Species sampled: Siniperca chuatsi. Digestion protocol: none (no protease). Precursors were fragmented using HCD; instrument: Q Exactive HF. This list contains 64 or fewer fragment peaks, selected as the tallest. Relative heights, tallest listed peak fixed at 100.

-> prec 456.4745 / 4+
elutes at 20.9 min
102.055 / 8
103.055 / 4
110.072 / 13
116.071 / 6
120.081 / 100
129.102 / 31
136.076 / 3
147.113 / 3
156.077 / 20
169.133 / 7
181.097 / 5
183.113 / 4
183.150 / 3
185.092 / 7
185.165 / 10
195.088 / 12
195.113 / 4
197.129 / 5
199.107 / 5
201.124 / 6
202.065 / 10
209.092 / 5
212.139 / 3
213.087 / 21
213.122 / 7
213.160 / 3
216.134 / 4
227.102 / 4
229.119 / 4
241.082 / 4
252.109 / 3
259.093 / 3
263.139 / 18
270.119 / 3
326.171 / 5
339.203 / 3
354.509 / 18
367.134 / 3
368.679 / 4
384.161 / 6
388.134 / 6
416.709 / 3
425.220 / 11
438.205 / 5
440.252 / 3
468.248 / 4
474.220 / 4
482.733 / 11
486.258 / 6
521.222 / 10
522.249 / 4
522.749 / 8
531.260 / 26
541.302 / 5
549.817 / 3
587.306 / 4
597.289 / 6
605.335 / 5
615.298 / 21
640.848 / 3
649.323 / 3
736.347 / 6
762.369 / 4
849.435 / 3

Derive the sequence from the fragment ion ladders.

At charge 4+, a precursor m/z of 456.4745 gives a neutral mass of 1821.869 Da.

Beginning at water plus a proton (19.018), read the y ions from the C-terminus:
y1 156.077: +137.059 = H
y2 270.119: +114.042 = N
y3 384.161: +114.042 = N
y4 521.222: +137.061 = H
y5 649.323: +128.101 = K
y6 736.347: +87.024 = S
y7 849.435: +113.088 = L/I
Difference between MH+ and the last y ion: 973.44 = a gap (residues unknown)

b ladder from the N-terminus, baseline proton = 1.007:
b? 486.258: +485.251 = a gap (residues unknown)
b? 615.298: +129.040 = E
b? 762.369: +147.071 = F

Across the two ladders, b 762.369 to the complement of y 849.435: 212.08 = maybe D + P; order not shown

These steps get as far as [485.251 Da]EF[212.08 Da]LSKHNNH, leaving the gaps open. Read L as L or I.

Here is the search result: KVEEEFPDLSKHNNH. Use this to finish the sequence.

485.251 Da is KVEE, whose residues add up to 485.249.
212.08 Da is PD, whose residues add up to 212.080.
Calculated mass 1821.865 Da; observed 1821.869 Da.

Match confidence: almost certain
Fragment matches:
120.081 immonium F
531.260 y9^2+
615.298 b5
213.087 internal PD
156.077 y1
354.509 y9^3+
110.072 immonium H
482.733 y8^2+
425.220 y7^2+
521.222 y4
102.055 immonium E
522.749 y9-17^2+
185.092 internal PD-28
597.289 b5-18
201.124 internal LS
384.161 y3
388.134 internal EEE
486.258 b4
736.347 y6
541.302 internal PDLSK
326.171 internal PDL
241.082 internal EE-18
468.248 b4-18
474.220 y8-17^2+
587.306 a5
229.119 internal VE
368.679 y6^2+
762.369 b6
183.113 internal LS-18
522.249 y9-18^2+
216.134 internal SK
339.203 b3-18
270.119 y2
416.709 y7-17^2+
367.134 y3-17
252.109 y2-18
649.323 y5
259.093 internal EE
849.435 y7